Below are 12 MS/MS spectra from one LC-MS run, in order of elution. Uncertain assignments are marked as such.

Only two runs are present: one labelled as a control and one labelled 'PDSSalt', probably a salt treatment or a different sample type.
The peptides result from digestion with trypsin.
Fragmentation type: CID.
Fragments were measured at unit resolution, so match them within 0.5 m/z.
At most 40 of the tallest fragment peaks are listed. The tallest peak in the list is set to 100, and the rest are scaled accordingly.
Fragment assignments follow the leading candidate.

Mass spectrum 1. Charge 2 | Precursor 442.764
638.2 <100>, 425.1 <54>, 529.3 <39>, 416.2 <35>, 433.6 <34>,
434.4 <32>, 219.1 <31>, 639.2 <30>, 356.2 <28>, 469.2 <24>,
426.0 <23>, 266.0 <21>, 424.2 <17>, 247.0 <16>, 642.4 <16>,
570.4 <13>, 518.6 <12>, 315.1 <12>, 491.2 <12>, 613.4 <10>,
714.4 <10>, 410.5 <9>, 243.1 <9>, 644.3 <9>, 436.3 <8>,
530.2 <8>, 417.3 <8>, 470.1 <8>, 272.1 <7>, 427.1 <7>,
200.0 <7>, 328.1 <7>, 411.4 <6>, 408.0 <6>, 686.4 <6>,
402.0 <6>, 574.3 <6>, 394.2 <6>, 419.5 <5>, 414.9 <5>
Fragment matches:
mz,ion
315.1,y3 +PAK
416.2,y4 +T
529.3,y5 +I
642.4,y6 +L
243.1,b4
356.2,b5 +L
469.2,b6 +I
570.4,b7 +T
200.0,y2-H2O
328.1,a5
433.6,parent-H2O++
417.3,y4 M+1
470.1,b6 M+1
530.2,y5 M+1
Top candidate: GGGALITPAK 85%
Cleavages seen: 4 of 9; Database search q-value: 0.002

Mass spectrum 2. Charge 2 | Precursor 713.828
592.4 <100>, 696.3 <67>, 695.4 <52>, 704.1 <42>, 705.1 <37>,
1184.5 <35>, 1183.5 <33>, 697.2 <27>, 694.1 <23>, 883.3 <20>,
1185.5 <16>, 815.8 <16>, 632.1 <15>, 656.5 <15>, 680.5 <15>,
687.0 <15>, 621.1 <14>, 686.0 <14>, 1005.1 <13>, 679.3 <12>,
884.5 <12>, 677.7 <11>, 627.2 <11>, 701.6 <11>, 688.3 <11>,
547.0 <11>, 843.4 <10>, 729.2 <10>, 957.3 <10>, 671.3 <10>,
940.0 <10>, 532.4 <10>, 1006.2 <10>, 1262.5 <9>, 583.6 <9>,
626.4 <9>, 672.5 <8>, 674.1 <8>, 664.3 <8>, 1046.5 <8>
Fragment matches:
mz,ion
680.5,y5
843.4,y6 +Y
957.3,y7 +N
1183.5,y9 +PE
592.4,y9++
729.2,b6-H2O
1262.5,b10-H2O
Top candidate: ENPENYQEYIK 70%

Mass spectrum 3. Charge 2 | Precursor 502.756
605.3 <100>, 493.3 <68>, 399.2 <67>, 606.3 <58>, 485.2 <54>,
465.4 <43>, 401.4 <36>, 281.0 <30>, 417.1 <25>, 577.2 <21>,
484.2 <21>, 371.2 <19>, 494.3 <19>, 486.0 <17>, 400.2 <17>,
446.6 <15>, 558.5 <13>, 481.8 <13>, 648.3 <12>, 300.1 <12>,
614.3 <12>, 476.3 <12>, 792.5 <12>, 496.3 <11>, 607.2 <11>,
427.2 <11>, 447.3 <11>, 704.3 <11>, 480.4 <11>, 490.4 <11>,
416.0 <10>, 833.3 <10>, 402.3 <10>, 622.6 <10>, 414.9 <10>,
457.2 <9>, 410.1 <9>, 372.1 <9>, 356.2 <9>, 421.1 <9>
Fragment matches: none made
Top candidate: unidentified

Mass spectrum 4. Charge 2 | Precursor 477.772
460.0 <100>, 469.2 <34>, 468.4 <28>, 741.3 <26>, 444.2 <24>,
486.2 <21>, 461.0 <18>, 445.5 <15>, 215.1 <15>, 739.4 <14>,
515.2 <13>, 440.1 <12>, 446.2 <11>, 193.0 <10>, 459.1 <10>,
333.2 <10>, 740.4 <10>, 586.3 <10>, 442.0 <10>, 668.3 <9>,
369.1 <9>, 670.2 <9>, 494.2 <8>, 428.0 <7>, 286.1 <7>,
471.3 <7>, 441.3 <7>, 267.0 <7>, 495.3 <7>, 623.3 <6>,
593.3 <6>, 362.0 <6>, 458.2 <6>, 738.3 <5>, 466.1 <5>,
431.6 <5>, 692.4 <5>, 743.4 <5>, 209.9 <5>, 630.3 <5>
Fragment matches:
mz,ion
515.2,y5
586.3,y6 +A
369.1,b4
440.1,b5 +A
Top candidate: [Acetyl]-AAALAPGVSR 40%

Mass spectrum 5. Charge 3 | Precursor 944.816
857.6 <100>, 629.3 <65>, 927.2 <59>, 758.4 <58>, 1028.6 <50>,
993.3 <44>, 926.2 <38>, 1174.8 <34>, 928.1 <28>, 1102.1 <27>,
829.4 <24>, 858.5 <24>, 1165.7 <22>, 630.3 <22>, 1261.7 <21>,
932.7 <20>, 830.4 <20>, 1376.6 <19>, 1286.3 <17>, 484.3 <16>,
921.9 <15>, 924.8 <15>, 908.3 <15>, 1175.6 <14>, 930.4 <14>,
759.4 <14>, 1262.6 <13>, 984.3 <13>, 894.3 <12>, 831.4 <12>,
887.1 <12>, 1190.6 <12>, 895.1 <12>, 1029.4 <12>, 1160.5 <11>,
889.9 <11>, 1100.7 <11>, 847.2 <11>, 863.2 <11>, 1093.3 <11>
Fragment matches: none made
Top candidate: no reliable match

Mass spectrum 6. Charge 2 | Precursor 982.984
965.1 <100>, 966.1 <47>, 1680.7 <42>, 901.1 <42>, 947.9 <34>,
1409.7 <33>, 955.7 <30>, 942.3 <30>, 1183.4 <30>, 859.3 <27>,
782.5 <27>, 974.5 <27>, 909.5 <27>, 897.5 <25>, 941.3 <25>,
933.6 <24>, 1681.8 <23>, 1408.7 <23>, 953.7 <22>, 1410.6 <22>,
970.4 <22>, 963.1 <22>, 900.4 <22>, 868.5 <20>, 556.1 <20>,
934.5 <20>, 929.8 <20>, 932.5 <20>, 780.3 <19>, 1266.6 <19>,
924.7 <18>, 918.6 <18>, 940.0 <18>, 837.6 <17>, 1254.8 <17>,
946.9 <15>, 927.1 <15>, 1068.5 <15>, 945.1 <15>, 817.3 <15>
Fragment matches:
mz,ion
556.1,y5
782.5,y7 +IL
897.5,y8 +D
780.3,y13++
918.6,y15++ +YL
953.7,b7
1068.5,b8 +D
1183.4,b9 +D
1409.7,b11 +IL
1680.7,b14 +GTL
1266.6,y11-NH3
909.5,b15++ or y15-H2O++
1410.6,b11 M+1
1681.8,b14 M+1
Top candidate: EYLLYRDDDILGTLHE 98%
Cleavages seen: 7 of 15; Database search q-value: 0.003

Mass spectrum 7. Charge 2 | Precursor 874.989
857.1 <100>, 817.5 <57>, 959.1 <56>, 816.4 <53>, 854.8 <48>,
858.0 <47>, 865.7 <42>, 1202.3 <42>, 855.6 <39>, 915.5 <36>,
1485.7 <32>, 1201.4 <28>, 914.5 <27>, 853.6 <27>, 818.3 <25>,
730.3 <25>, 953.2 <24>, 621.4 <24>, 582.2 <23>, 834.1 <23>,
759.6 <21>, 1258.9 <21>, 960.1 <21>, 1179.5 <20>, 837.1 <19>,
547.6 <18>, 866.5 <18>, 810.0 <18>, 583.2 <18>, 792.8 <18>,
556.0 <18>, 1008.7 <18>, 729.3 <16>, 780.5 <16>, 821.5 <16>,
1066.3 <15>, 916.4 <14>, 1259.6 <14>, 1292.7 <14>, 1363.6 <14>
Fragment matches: none made
Top candidate: no confident match

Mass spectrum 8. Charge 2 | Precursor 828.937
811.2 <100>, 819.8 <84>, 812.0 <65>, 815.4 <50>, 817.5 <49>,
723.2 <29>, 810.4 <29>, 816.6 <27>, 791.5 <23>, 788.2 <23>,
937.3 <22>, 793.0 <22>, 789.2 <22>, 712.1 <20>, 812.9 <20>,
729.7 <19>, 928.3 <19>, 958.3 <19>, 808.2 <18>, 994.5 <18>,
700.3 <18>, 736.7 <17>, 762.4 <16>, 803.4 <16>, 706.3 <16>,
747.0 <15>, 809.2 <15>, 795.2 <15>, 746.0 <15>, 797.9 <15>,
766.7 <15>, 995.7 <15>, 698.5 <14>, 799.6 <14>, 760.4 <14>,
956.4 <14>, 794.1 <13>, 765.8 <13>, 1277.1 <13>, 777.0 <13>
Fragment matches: none made
Top candidate: no confident match

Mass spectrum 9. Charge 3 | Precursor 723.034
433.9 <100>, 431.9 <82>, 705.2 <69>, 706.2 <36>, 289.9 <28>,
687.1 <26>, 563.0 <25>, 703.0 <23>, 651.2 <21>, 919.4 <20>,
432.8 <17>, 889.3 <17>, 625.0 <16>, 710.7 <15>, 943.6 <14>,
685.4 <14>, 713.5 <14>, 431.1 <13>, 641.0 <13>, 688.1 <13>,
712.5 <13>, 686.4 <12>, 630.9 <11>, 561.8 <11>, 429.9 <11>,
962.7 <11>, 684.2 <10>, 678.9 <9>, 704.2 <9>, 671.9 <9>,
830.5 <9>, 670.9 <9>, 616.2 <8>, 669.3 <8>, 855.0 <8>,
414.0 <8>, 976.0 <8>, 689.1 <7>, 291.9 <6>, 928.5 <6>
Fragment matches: none made
Top candidate: unidentified

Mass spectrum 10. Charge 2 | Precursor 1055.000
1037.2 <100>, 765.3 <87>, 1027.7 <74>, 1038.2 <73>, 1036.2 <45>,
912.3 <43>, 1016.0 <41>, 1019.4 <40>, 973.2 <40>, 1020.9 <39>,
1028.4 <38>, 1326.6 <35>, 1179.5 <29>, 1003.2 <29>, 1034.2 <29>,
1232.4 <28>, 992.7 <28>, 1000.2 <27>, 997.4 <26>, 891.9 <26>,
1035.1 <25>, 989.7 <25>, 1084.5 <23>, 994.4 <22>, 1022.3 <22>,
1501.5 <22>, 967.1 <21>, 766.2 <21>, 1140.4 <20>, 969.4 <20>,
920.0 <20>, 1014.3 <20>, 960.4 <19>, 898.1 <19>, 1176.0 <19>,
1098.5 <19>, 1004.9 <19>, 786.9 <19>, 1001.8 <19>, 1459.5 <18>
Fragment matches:
mz,ion
765.3,y7
912.3,y8 +F
1140.4,y10 +DL
1501.5,y13 +TLF
969.4,b9
1084.5,b10 +D
1179.5,b11-H2O
1326.6,b12-H2O
766.2,y7 M+1
Top candidate: FASSSQTLFDLFPDSFGSR 80%

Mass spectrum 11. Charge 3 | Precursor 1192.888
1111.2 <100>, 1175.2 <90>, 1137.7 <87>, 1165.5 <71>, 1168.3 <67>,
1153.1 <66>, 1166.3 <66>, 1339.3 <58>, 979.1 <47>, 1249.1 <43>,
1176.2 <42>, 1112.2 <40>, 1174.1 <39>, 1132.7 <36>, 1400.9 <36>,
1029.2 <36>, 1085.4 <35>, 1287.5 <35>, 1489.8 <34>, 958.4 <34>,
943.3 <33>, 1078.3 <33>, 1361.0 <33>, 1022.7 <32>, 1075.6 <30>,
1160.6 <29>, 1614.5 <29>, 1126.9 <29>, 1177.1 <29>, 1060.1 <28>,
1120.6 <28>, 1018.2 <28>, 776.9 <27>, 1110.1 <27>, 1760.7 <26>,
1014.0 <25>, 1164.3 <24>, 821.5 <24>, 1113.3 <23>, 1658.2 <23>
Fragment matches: none made
Top candidate: unassigned

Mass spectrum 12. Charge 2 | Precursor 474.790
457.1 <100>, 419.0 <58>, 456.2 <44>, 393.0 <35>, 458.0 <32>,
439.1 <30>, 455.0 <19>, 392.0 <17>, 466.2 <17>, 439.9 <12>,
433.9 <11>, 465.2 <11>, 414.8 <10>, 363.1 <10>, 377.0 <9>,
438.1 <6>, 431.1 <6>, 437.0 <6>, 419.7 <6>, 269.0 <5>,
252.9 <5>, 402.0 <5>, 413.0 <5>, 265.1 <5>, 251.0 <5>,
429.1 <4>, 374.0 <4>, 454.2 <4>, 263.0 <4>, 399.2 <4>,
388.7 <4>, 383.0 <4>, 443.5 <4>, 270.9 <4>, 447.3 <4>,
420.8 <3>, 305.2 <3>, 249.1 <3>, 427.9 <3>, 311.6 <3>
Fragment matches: none made
Top candidate: unknown